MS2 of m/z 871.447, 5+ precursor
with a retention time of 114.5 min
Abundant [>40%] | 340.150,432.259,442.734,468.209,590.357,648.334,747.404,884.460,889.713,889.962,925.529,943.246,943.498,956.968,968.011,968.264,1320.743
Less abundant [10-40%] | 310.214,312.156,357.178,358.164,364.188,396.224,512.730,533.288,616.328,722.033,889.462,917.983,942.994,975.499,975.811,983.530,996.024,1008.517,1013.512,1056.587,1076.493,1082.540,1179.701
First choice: EEVQVTLGPQHLVGETVFGVAHIFASFNDTFVHVTDLSGR [tentative]
Precursor neutral mass: 4352.199 Da
Assignments:
b3-H2O	340.15
int. EVQ	357.18
b3	358.16
int. LGPQ	396.22
y4	432.26
y8^2+	442.73
b4-H2O	468.21
y11^2+	616.33
y6	648.33
y7	747.40
y8	884.46
y17^2+	956.97
y9	983.53
y18^2+	1013.51

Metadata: This sample is of Bombyx mori origin. Recorded for this sample: material: whole animal; time: pupa, day 3 post-pupation; stage: pupa. Enzyme used for proteolysis: trypsin. Instrument and fragmentation method: Orbitrap Exploris 480, HCD.